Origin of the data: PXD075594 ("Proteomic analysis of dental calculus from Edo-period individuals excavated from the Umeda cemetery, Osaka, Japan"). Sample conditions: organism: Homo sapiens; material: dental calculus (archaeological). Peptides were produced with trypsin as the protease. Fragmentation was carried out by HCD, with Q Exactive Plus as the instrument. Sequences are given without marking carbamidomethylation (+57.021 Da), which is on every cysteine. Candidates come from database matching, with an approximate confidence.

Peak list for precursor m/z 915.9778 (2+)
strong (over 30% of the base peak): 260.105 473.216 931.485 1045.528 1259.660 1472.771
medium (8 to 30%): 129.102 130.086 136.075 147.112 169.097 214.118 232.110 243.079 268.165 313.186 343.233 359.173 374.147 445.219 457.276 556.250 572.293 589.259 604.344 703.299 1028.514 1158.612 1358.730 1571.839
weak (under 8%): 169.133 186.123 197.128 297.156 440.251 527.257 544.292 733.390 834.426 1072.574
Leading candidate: VCVNVTINPTQ(+0.98)FNPVK
Match probability: 0.99
Alternatives: none close
Modified residues: deamidation on Q11 | Chemical formula: C81H131N21O25S | Calculated monoisotopic mass: 1829.9346 Da | Order not shown by the fragments: V1-C2, P14-V15
Marked peaks: y1 at 147.112 | y3 at 343.233 | y4 at 457.276 | y5 at 604.344 | y6 at 733.390 | y7 at 834.426 | y8 at 931.485 | y9 at 1045.528 | y10 at 1158.612 | y11 at 1259.660 | y12 at 1358.730 | y13 at 1472.771 | y14 at 1571.839 | b2 at 260.105 | b3 at 359.173 | b4 at 473.216 | y1-18 at 129.102 | y1-17 at 130.086 | y4-17 at 440.251 | a2 at 232.110 | a4 at 445.219 | internal-PV-28 at 169.133 | internal-VN-28 at 186.123 | internal-PV at 197.128 | internal-VN at 214.118 | internal-VNV at 313.186 | internal-CVN at 374.147 | internal-PTQ(+0.98)FN at 589.259